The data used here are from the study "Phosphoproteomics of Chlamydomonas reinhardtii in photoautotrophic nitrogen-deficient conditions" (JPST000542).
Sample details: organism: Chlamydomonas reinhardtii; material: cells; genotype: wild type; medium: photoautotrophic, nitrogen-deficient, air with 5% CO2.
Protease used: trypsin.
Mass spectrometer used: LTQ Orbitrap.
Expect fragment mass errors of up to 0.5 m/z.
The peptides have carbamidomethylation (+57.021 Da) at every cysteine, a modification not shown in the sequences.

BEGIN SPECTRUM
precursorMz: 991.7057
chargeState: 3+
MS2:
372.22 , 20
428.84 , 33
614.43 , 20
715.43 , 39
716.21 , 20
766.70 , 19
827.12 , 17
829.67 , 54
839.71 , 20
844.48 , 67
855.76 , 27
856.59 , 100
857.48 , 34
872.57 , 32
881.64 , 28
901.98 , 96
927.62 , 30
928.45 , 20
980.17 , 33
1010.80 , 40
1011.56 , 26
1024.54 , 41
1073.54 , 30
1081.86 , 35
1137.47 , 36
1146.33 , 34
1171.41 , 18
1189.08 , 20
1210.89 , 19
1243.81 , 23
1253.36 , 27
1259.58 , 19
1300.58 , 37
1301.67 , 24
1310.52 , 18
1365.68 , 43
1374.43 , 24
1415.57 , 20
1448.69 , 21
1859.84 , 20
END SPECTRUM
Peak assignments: 372.22 y3 +KPK; 856.59 y7; 428.84 y7++; 1243.81 y10 +EEE; 715.43 y12++ +GE; 844.48 y14++ +EE; 901.98 y15++ +D; 1081.86 y18++ +DED; 1146.33 y19++ +E; 1210.89 y20++ +E; 927.62 b7; 1171.41 b9 +ED; 1415.57 b11 +DE; 1859.84 b15; 1365.68 b22++; 839.71 y7-NH3; 1374.43 y23-H3PO4++; 829.67 b7-H3PO4; 1073.54 b9-H3PO4; 881.64 b15-H3PO4++; 1010.80 b17-H3PO4++; 857.48 y7 iso1; 928.45 b7 iso1
Best hit: KEES[+79.9663]EEDEDDEEGEEEEPEEEKPK, very strong
Mods: phosphorylation on S4 | Theoretical neutral mass: 2972.0979 Da | Intensity explained: 66% | Backbone bonds with an ion: 13 of 23 | Order not shown by the fragments: K1-S4, E8-D9, G13-E14, P18-E21, P23-K24